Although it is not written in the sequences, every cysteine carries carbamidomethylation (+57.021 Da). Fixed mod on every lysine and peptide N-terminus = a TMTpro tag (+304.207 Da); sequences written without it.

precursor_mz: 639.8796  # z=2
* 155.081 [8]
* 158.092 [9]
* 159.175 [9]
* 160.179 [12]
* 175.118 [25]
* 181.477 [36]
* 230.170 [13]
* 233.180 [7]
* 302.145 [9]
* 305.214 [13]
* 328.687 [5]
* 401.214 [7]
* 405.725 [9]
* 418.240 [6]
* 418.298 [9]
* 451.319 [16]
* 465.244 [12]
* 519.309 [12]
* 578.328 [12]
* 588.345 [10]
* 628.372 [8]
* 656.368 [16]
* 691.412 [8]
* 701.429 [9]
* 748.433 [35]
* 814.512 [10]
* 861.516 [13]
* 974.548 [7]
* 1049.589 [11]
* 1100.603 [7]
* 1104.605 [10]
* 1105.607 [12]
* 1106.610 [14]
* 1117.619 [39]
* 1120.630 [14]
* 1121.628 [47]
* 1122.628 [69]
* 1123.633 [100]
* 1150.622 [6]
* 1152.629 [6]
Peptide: CLLGIVGSR
Probability correct: 99%
Mods: only the fixed ones
Chemical formula: C49[13C]7H100N14[15N]2O15S
Precursor mass error: -0.3 ppm
Share of listed intensity explained: 26%
Bond coverage: 6 of 8
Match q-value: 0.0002
Neutral mass: 1277.745 Da
Order not shown by the fragments: V6-S8
Ion assignments: [(158.092, "y1-17"), (175.118, "y1"), (302.145, "y3-17"), (305.214, "cleaved tag"), (401.214, "y4-17"), (418.240, "y4"), (465.244, "b1"), (578.328, "b2"), (588.345, "y6"), (691.412, "b3"), (701.429, "y7"), (748.433, "b4"), (814.512, "y8"), (861.516, "b5")]

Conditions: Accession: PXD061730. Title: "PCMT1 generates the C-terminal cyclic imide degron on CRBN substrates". Species in the dataset: Homo sapiens and Mus musculus. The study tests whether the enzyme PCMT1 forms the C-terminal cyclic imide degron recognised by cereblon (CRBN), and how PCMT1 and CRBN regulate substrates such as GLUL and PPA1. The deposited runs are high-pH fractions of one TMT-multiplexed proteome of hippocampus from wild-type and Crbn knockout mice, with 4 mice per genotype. Sample conditions: run type: fraction series; material: hippocampus; tmt channels: wild type and Crbn knockout mice (4 each); fraction: 10. Peptides were produced with trypsin as the protease. MS2 spectra: HCD, acquired on Orbitrap Eclipse.